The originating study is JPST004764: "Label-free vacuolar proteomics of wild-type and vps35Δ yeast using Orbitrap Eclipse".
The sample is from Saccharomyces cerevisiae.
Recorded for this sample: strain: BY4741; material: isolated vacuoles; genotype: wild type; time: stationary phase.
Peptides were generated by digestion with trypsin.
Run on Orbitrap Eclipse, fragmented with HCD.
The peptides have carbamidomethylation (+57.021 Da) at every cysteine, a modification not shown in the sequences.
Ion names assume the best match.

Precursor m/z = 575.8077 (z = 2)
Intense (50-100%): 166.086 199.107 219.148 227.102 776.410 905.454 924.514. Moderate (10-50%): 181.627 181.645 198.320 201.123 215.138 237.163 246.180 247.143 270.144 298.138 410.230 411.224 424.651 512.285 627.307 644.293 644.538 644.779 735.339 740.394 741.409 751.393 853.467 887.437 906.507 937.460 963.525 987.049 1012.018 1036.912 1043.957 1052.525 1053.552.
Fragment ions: 199.107 a(2), 227.102 b(2), 270.144 a(3), 298.138 b(3), 411.224 b(4), 512.285 y(4), 627.307 y(5), 740.394 y(6), 853.467 y(7), 906.507 y(8)-H2O, 924.514 y(8), 1053.552 y(9)
Peptide: PEALIDHVEK
Reliability: firm
Modified residues: none
Calculated monoisotopic mass: 1149.6030 Da
Precursor mass error: -1.9 ppm
Explained intensity: 39%
Bond coverage: 6 of 9
Species: Saccharomyces cerevisiae
Neutral mass: 1149.601 Da
Stretches of unproven order: H7-K10